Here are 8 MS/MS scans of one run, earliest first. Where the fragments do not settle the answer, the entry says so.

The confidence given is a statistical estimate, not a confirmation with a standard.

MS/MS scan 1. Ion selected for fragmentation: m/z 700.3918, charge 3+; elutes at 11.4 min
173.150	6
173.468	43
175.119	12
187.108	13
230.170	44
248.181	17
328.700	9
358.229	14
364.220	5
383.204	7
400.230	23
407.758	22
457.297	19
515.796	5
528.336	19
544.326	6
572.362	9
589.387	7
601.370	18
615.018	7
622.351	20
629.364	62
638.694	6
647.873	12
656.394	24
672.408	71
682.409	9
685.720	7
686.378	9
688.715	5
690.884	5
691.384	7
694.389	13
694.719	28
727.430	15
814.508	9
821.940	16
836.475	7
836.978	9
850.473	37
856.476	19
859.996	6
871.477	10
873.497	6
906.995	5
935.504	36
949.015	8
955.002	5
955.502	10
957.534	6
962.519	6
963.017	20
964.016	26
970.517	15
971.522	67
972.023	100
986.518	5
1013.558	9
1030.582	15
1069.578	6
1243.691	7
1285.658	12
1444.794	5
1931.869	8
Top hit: (tmt)-GAVAQAENVSE(cam)K(tmt)PQR
Confidence: more likely than not
Runners-up: -
Peak identities:
y1	175.119
whole tag	230.170
b2	358.229
y3-NH3	383.204
y3	400.230
b3	457.297
y6++	515.796
b4	528.336
y8++	622.351
b5	656.394
prec-H2O+++	694.389
prec-NH3+++	694.719
b6	727.430
y12++	821.940
b12++	850.473
b7	856.476
y13++	871.477
y14++	906.995
b14++	963.017
b8	970.517
y6-NH3	1013.558
y6	1030.582
b9	1069.578
y8	1243.691

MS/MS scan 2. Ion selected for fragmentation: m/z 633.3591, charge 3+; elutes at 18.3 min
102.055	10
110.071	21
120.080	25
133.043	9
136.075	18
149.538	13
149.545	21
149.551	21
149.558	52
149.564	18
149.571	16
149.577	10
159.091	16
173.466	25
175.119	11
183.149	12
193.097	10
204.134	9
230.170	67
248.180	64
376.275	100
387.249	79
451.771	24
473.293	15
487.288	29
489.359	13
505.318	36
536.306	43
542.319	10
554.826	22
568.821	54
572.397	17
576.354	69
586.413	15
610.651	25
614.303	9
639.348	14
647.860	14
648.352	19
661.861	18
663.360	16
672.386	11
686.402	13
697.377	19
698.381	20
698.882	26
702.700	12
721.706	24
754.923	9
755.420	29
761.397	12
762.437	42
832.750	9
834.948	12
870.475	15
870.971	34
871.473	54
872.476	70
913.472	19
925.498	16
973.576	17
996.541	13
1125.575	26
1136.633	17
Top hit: (tmt)-K(tmt)AN(deam)EAYWAEK(tmt)
Confidence: almost certain
Runners-up: -
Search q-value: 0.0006
Peak identities:
E immonium	102.055
Y immonium	136.075
W immonium	159.091
whole tag	230.170
y1	376.275
b3++	387.249
b4++	451.771
b5++	487.288
y2	505.318
b6++	568.821
y3	576.354
b7++	661.861
b8++	697.377
y4	762.437
y5	925.498
b5	973.576
y6	996.541
y7	1125.575
b6	1136.633

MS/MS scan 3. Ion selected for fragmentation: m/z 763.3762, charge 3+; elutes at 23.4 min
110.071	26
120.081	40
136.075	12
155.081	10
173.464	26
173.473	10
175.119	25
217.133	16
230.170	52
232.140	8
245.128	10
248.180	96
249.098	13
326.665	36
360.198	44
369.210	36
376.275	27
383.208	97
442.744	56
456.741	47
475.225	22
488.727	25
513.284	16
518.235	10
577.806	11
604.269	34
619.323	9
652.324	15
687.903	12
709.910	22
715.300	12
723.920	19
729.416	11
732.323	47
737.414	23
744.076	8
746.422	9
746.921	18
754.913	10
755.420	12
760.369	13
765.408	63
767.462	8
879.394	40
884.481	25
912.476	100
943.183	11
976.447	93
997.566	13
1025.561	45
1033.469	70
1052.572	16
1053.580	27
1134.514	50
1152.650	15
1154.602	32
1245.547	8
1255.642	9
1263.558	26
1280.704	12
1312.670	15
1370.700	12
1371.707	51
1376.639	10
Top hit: (tmt)-Q(-nh3)HSSLFLETGPFQEDQGR
Confidence: more likely than not
Runners-up: -
Peak identities:
H immonium	110.071
F immonium	120.081
int(GP)	155.081
y1	175.119
int(PF-CO)	217.133
whole tag	230.170
y2	232.140
int(PF)	245.128
b4++	326.665
y3	360.198
b5++	383.208
b6++	456.741
y4	475.225
y8++	488.727
b7++	513.284
b8++	577.806
y5	604.269
b9-H2O++	619.323
b4	652.324
y6-NH3	715.300
y6	732.323
a5	737.414
b5	765.408
y7	879.394
a6	884.481
b6	912.476
y8	976.447
a7	997.566
b7	1025.561
y9	1033.469
y10	1134.514
b8	1154.602
y11-H2O	1245.547
b9	1255.642
y11	1263.558
b10	1312.670
y12	1376.639

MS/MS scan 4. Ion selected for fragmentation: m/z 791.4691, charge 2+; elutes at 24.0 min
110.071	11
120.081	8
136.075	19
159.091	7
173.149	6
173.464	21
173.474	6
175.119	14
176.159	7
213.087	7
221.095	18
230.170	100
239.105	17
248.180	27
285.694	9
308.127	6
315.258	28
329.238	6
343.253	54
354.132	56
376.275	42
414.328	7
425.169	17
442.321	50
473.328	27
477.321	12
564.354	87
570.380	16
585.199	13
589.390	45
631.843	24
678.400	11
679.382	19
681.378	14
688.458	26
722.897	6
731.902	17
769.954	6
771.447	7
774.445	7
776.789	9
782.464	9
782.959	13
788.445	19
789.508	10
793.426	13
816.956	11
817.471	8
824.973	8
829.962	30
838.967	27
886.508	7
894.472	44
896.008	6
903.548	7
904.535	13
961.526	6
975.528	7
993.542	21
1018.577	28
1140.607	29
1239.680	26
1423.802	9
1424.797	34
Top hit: (tmt)-IVFVTNN(deam)STK(tmt)
Confidence: highly likely
Runners-up: (tmt)-IVFVTN(deam)NSTK(tmt) (less likely)
Peak identities for the leading candidate:
F immonium	120.081
whole tag	230.170
a1	315.258
b1	343.253
y1	376.275
a2	414.328
b2	442.321
y2	477.321
y3	564.354
b3	589.390
y4	679.382
b4	688.458
prec-H2O++	782.464
prec-NH3++	782.959
b5	789.508
y5	793.426
y6	894.472
b6	903.548
y7-H2O	975.528
y7	993.542
b7	1018.577
y8	1140.607
y9	1239.680

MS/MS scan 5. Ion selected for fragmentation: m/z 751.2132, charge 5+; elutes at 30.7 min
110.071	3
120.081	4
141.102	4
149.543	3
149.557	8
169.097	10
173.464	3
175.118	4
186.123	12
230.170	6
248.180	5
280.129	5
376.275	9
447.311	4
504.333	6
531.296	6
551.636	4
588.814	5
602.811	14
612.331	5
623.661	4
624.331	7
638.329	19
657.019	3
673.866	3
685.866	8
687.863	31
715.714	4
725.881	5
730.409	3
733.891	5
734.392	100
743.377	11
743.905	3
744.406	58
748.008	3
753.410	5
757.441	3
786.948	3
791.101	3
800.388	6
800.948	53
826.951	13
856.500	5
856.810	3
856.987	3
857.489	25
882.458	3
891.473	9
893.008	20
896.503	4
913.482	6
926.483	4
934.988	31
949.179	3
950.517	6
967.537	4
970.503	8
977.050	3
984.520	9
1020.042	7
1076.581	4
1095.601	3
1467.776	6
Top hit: (tmt)-EATPDGLGPHAVLLLAVSEK(tmt)PFQQATE(cam)YVR
Confidence: about even
Runners-up: -
Peak identities:
H immonium	110.071
F immonium	120.081
y1	175.118
whole tag	230.170
b3	531.296
y11+++	551.636
b10++	602.811
y13+++	623.661
b11++	638.329
b12++	687.863
b5	743.377
b13++	744.406
b14++	800.948
y11++	826.951
b15++	857.489
y12-H2O++	882.458
y12++	891.473
b16++	893.008
b7	913.482
y13-NH3++	926.483
y13++	934.988
b8	970.503
b18-H2O++	977.050
y14++	984.520
y15++	1020.042
y16++	1076.581

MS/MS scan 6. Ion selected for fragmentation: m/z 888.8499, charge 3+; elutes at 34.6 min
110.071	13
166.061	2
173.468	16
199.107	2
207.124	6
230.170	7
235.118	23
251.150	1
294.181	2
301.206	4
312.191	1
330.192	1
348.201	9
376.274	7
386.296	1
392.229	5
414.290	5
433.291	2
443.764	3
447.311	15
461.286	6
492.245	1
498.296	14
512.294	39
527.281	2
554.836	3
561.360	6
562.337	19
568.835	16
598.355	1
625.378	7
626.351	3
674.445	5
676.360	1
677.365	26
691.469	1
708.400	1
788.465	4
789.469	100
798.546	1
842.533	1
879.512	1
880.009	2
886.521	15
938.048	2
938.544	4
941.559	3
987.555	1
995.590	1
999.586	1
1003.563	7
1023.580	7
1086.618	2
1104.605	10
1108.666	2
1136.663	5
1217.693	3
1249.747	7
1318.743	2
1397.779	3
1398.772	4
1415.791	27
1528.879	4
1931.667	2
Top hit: (tmt)-AIFLDPHLLPTLTNVLN(deam)DAK(tmt)
Confidence: almost certain
Runners-up: -
Peak identities:
H immonium	110.071
int(PT)	199.107
int(PH-CO)	207.124
whole tag	230.170
int(PH)	235.118
int(HL)	251.150
int(LPT-H2O)	294.181
b1	301.206
int(LPT)	312.191
int(PHL)	348.201
y1	376.274
a2	386.296
b2	414.290
y2	447.311
int(PHLL)	461.286
b7++	512.294
int(PTLTN)	527.281
b3	561.360
y3	562.337
b8++	568.835
b9++	625.378
int(PTLTNV)	626.351
b4	674.445
y4	677.365
y11++	708.400
b5	789.469
b14-H2O++	879.512
b14-NH3++	880.009
b6	886.521
b15++	938.048
y15++	938.544
a7	995.590
y7	1003.563
b7	1023.580
y8	1104.605
a8	1108.666
b8	1136.663
y9	1217.693
b9	1249.747
y10	1318.743
y11-H2O	1397.779
y11-NH3	1398.772
y11	1415.791
y12	1528.879

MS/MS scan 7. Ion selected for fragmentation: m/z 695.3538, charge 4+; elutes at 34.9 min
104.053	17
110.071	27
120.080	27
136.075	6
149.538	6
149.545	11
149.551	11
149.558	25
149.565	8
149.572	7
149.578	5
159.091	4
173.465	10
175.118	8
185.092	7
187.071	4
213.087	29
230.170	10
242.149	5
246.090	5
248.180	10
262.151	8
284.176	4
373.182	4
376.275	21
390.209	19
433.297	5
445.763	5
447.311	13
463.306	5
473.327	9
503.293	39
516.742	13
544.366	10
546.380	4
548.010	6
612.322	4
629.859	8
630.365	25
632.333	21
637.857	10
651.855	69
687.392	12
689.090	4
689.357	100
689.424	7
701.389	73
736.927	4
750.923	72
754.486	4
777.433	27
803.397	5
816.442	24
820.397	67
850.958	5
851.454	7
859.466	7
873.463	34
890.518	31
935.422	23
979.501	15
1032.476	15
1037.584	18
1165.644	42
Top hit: (tmt)-TIADFLFQHVVMNPDMGEIQSR with an M+1 precursor
Confidence: almost certain
Runners-up: -
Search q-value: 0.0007
Peak identities:
M immonium	104.053
H immonium	110.071
F immonium	120.080
y1	175.118
int(PD-CO)	185.092
int(AD)	187.071
int(PD)	213.087
whole tag	230.170
int(IQ)	242.149
int(MN)	246.090
y2	262.151
y3-NH3	373.182
y3	390.209
y4	503.293
y9++	516.742
b4	630.365
y5	632.333
b9++	651.855
y6	689.357
b10++	701.389
b11++	750.923
b5	777.433
b12++	816.442
y7	820.397
b13++	873.463
b6	890.518
y8	935.422
b15++	979.501
y9	1032.476
b7	1037.584
b8	1165.644

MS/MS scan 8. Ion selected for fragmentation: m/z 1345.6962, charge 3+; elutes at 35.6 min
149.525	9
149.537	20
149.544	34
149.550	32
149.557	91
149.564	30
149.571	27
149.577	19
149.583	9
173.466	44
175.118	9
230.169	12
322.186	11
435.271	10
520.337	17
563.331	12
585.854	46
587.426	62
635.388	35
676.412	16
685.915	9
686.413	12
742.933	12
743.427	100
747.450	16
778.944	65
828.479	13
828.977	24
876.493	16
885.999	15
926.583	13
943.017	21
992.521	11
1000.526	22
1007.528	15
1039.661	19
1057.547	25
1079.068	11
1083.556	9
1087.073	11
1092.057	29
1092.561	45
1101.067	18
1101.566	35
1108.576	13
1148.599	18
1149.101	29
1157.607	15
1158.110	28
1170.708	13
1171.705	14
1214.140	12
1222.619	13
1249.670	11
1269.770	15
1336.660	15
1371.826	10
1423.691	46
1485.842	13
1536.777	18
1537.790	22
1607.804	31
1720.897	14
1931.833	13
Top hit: (tmt)-K(tmt)PNQLMVTDAVNDDNSIIALSNNTMEALQLFR with an M+1 precursor
Confidence: highly likely
Runners-up: -
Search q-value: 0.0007
Peak identities:
y1	175.118
whole tag	230.169
y2	322.186
y3	435.271
b5++	520.337
y4	563.331
b6++	585.854
b1	587.426
b7++	635.388
y5	676.412
b8++	685.915
b8++ M+1	686.413
b9++	743.427
y6	747.450
b10++	778.944
b11++	828.479
b11++ M+1	828.977
y7	876.493
b4	926.583
b13++	943.017
b14++	1000.526
y8	1007.528
b5	1039.661
b15++	1057.547
b16-H2O++	1092.057
b16-NH3++	1092.561
b16++	1101.067
b16++ M+1	1101.566
y9	1108.576
b17-H2O++	1148.599
b17-NH3++	1149.101
b17++	1157.607
b17++ M+1	1158.110
b6	1170.708
b6 M+1	1171.705
b18++	1214.140
y10	1222.619
b19++	1249.670
b7	1269.770
y11	1336.660
y12	1423.691
b9	1485.842
y13	1536.777
y13 M+1	1537.790
y14	1607.804
y15	1720.897

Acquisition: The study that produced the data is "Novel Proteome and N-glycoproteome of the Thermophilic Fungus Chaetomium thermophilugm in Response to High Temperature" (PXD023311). The sample was taken from Thermochaetoides thermophila. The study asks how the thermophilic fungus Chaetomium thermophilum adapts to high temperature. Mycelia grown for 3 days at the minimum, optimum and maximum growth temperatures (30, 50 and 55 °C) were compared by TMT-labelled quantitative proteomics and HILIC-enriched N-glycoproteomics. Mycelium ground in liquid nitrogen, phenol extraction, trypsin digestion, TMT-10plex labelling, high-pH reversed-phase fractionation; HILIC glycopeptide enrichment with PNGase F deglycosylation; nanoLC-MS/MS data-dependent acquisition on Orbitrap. Sample details: strain: CGMCC 3.17990; material: mycelium; medium: CCM medium; time: 3 days growth; temperature: 30, 50 and 55 °C mixed in one TMT set; fraction: 15. The proteins were cleaved with trypsin. Spectra from Q Exactive Plus, fragmentation method HCD.